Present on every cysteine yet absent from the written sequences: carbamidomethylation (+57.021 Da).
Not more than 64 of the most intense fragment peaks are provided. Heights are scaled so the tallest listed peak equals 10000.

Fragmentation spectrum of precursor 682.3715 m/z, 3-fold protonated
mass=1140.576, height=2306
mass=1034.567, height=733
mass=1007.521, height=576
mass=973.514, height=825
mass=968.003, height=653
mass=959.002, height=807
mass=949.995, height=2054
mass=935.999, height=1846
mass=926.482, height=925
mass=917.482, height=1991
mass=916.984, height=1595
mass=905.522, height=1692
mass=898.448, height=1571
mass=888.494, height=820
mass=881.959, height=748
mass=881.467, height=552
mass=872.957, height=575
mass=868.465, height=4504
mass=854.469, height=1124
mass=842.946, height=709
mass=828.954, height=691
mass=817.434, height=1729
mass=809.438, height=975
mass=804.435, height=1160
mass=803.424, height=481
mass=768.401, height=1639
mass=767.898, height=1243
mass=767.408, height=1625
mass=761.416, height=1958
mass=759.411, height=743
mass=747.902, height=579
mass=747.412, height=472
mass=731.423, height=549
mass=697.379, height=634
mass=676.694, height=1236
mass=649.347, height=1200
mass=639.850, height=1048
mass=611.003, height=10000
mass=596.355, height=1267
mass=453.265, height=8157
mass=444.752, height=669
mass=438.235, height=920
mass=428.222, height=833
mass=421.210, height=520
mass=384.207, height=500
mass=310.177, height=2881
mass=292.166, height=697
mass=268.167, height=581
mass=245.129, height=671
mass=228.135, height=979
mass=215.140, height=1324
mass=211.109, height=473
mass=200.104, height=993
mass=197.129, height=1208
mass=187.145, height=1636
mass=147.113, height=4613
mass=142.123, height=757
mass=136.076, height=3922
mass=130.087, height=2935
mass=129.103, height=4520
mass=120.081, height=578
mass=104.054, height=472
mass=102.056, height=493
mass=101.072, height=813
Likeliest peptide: VN[Deamidated]GRPLEMIEPRTLQYK
Confidence: secure, 99%
Formula: C90H149N25O27S; Error: +7.4 ppm; Source protein: Small ribosomal subunit protein uS9 (RPS16, P62249); Protein positions: 34-50; Observed mass: 2044.093 Da
Labelled peaks:
y1 147.113
y2 310.177
y3 438.235
y7 905.522
y7^2 453.265
y8 1034.567
y10^2 639.850
y13^2 809.438
y15^3 611.003
y16^2 973.514
y16^3 649.347
b4 428.222
b7 767.408
b7^2 384.207
b8 898.448
b10 1140.576
b14^2 804.435
b15^2 868.465
b16^2 949.995
y1-H2O 129.103
y1-NH3 130.087
y2-H2O 292.166
y3-NH3 421.210
y3-NH3^2 211.109
y7-NH3 888.494
y7-NH3^2 444.752
prec-NH3^3 676.694
internal TL-CO 187.145
internal TL-H2O 197.129
internal TL 215.140
internal PRTLQ 596.355
Imm-Q 101.072
Imm-E 102.056
Imm-M 104.054
Imm-Y 136.076

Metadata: The material is from Homo sapiens. The proteins underwent trypsin digestion. Fragmentation method: HCD.